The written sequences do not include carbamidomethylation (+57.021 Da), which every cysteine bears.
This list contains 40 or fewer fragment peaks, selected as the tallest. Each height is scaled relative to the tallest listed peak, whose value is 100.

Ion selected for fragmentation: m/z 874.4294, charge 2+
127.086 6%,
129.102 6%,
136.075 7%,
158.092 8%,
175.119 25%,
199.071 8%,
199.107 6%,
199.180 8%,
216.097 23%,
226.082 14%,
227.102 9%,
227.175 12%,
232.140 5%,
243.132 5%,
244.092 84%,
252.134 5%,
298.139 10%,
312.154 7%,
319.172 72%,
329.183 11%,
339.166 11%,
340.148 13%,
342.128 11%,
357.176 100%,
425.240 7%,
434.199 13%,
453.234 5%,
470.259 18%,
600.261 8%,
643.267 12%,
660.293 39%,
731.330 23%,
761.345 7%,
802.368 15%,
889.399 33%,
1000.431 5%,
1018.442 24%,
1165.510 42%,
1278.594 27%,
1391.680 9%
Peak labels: 175.119 y1, 232.140 y2, 319.172 y3, 434.199 y4, 660.293 y6, 731.330 y7, 802.368 y8, 889.399 y9, 1018.442 y10, 1165.510 y11, 1278.594 y12, 1391.680 y13, 244.092 b2, 357.176 b3, 470.259 b4, 158.092 y1-NH3, 643.267 y6-NH3, 1000.431 y10-H2O, 226.082 b2-H2O, 339.166 b3-H2O, 340.148 b3-NH3, 453.234 b4-NH3, 216.097 a2, 329.183 a3, 199.107 internal PE-CO, 199.180 internal LL-CO, 227.102 internal PE, 227.175 internal LL, 243.132 internal EL, 298.139 internal APE, 342.128 internal PED
ID: NELLLFESAAPEDSGR, near certain
Mods: none
Error: +1.0 ppm
Share of listed intensity explained: 92%
Bonds covered: 13 of 15
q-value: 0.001
Organism: Vicugna pacos
Neutral mass: 1746.844 Da

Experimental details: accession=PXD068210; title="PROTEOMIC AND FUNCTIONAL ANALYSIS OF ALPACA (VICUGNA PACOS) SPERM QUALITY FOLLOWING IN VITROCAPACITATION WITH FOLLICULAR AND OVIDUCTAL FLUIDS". Species: Vicugna pacos. Sample details: material: follicular fluid; time: preovulatory (7-9 mm follicles). Proteins were proteolysed with trypsin. Fragment spectra were generated by HCD and measured on Q Exactive.